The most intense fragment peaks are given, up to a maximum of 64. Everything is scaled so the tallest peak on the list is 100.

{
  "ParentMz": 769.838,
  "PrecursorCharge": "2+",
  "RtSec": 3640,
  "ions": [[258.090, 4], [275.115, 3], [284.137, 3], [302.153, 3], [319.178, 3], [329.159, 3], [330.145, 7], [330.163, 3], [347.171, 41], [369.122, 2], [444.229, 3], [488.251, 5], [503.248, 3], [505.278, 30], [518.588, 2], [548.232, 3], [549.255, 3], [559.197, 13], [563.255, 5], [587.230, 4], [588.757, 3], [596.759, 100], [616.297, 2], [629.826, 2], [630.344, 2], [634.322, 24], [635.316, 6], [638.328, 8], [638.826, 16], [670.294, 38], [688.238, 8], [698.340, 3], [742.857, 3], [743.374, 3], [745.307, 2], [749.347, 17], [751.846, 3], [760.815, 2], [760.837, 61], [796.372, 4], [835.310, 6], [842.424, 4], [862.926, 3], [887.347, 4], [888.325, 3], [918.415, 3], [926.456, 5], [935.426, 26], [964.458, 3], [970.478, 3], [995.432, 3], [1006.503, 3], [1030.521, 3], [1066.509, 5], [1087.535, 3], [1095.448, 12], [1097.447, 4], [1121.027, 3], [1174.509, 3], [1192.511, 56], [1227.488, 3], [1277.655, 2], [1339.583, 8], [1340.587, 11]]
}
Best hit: QAFPC[Carbamidomethyl]WDEPNFK 0.99
Mods: carbamidomethylation on C5 | Formula: C71H95N17O20S | Order taken from the database: Q1-A2, P9-K12
Identified fragments: 258.090 is int. PC[Carbamidomethyl] | 319.178 is a3 | 329.159 is b3-H2O | 330.145 is b3-NH3 | 347.171 is b3 | 444.229 is b4 | 488.251 is y4-NH3 | 505.278 is y4 | 548.232 is y8²⁺ | 559.197 is int. PC[Carbamidomethyl]WD | 587.230 is b5-NH3 | 596.759 is y9²⁺ | 634.322 is y5 | 670.294 is y10²⁺ | 688.238 is int. PC[Carbamidomethyl]WDE | 749.347 is y6 | 760.837 is parent-H2O²⁺ | 887.347 is b7-H2O | 935.426 is y7 | 1095.448 is y8 | 1174.509 is y9-H2O | 1192.511 is y9 | 1227.488 is b10-H2O | 1339.583 is y10 | 1340.587 is y10 isotope

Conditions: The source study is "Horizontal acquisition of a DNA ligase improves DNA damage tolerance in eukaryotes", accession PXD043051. The biological source of the sample is Adineta vaga. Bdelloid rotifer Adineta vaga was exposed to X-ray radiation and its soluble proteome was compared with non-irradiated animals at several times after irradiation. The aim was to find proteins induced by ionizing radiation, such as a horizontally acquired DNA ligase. Conditions of this sample: material: whole animal soluble protein extract. Digestion protease: trypsin. Measurements were performed with timsTOF Pro as the instrument.